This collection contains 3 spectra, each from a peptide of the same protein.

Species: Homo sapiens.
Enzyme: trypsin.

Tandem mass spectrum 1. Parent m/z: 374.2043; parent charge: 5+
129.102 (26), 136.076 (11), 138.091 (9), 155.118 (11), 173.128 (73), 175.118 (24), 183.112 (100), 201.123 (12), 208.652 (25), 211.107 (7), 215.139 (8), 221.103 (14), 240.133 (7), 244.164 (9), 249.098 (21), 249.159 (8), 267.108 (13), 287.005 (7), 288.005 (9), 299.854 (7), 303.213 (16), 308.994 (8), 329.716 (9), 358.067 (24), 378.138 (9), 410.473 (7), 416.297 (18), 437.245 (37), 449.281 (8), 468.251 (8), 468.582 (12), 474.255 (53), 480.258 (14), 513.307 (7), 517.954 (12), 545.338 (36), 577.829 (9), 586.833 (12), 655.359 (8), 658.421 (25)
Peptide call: EVSLEHEEQKLELKR (prob. 99%)
Labelled peaks: y1 at 175.12 | a2 at 201.12 | y3²⁺ at 208.65 | b2-H2O at 211.11 | y2 at 303.21 | y5²⁺ at 329.72 | y3 at 416.30 | y10³⁺ at 437.25 | y7-NH3²⁺ at 449.28 | y11³⁺ at 480.26 | y8-H2O²⁺ at 513.31 | y12³⁺ at 517.95 | y4 at 545.34 | y9-H2O²⁺ at 577.83 | y9²⁺ at 586.83 | y10²⁺ at 655.36 | y5 at 658.42

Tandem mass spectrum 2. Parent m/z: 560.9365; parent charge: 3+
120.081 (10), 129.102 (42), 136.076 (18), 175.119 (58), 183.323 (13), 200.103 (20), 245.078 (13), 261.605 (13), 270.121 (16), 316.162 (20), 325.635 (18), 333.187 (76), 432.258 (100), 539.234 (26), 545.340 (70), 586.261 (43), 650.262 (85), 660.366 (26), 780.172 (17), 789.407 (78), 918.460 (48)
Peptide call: LM[Oxidation]M[Oxidation]NQLEEDLVSAR (prob. 99%)
Labelled peaks: y1 at 175.12 | ED internal at 245.08 | y3-NH3 at 316.16 | y3 at 333.19 | y4 at 432.26 | y5 at 545.34 | b5-CH4SO at 586.26 | b5 at 650.26 | y6 at 660.37 | y7 at 789.41

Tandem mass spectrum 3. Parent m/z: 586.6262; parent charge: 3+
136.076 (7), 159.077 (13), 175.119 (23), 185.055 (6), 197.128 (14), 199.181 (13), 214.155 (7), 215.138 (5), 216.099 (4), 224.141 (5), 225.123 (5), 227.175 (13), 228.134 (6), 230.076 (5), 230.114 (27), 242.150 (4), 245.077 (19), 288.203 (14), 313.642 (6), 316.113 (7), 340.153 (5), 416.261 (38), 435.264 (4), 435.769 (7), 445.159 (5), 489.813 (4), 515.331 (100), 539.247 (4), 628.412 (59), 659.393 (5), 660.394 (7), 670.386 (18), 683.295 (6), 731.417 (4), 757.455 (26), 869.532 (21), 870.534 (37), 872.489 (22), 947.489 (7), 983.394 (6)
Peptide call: QLDEASGANDEIVQLR (prob. 99%)
Labelled peaks: AS internal at 159.08 | y1 at 175.12 | a2 at 214.16 | ASG internal at 216.10 | b2-H2O at 224.14 | b2-NH3 at 225.12 | VQ internal at 228.13 | ND internal at 230.08 | b2 at 242.15 | DE internal at 245.08 | y2 at 288.20 | DEA internal at 316.11 | b3-NH3 at 340.15 | y3 at 416.26 | y4 at 515.33 | b5-H2O at 539.25 | y5 at 628.41 | b7-H2O at 683.30 | y6 at 757.46 | y7 at 872.49

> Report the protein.
Citron Rho-interacting kinase (CIT, O14578).